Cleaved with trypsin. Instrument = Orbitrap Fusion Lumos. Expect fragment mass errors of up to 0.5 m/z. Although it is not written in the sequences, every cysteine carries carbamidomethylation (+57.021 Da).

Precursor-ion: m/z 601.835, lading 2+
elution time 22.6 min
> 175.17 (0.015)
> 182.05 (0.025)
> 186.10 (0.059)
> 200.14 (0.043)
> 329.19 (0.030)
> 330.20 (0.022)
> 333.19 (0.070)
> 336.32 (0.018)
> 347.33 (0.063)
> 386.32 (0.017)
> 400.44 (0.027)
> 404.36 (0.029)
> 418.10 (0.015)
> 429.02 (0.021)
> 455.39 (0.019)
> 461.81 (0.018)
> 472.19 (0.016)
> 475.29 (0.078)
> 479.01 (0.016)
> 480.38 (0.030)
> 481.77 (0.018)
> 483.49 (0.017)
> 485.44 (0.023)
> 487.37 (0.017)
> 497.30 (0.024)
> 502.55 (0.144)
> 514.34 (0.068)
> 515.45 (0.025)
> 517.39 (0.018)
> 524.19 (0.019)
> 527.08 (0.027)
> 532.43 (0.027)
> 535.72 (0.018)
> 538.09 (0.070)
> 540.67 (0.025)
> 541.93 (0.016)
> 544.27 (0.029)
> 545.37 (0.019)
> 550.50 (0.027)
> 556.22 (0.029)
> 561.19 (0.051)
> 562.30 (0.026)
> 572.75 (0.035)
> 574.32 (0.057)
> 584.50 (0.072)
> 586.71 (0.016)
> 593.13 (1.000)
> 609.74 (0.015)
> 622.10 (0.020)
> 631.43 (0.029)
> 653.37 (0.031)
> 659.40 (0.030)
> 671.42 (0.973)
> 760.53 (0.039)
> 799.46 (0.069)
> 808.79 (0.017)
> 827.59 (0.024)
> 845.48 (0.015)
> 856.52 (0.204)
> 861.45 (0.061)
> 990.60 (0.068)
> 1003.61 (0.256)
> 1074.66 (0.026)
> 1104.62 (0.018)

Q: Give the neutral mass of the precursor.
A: It is 1201.655 Da, since (m/z − 1.00728) × 2 gives that value.

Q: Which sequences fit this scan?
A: QAFGKPVGTAAR, 99%

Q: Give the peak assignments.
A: 175.17 [y1+], 182.05 [b2-H2O+], 200.14 [b2+], 329.19 [b3-H2O+], 347.33 [b3+], 404.36 [b4+], 475.29 [y5+], 502.55 [y10++], 514.34 [b5-H2O+], 515.45 [b5-H2O+ iso1], 532.43 [b5+], 574.32 [y6+], 593.13 [p-H2O++], 653.37 [y7-H2O+], 671.42 [y7+], 799.46 [y8+], 856.52 [y9+], 1003.61 [y10+], 1074.66 [y11+]

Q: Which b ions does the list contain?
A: b2, b3, b4 and b5.

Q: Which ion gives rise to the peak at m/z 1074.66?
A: m/z 1074.66 is due to y11+, that is, the last 11 residues (AFGKPVGTAAR), charge 1+.

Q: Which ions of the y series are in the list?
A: y1, y5, y6, y7, y8, y9, y10 and y11.

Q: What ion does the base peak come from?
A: The ion observed at m/z 593.13 is p-H2O++. It represents the whole peptide after loss of water.